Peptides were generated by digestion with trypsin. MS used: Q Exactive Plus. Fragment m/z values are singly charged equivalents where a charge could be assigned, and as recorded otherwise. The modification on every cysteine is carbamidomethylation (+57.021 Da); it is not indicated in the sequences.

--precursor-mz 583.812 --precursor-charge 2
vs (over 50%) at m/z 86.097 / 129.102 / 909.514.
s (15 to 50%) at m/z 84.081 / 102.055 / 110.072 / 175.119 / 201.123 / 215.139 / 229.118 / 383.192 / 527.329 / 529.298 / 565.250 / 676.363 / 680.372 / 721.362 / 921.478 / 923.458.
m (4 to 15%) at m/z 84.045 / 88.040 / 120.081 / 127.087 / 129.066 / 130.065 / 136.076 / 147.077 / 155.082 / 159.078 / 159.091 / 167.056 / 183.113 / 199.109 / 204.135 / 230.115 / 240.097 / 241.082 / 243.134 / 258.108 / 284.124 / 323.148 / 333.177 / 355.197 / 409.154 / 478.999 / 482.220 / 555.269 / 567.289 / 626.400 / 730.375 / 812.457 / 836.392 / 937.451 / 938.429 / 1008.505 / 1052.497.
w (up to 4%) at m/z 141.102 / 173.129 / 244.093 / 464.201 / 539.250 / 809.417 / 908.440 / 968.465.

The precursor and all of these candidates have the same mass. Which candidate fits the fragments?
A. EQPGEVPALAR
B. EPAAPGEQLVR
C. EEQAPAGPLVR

Chosen: A (EQPGEVPALAR).

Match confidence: 99%
Marked peaks:
  84.045 Imm-E-H2O
  86.097 Imm-L/I
  102.055 a1
  175.119 y1
  230.115 a2
  240.097 b2-H2O
  241.082 b2-NH3
  258.108 b2
  284.124 PGE internal
  383.192 PGEV internal
  527.329 y5
  626.400 y6
  812.457 y8
  909.514 y9
  921.478 b9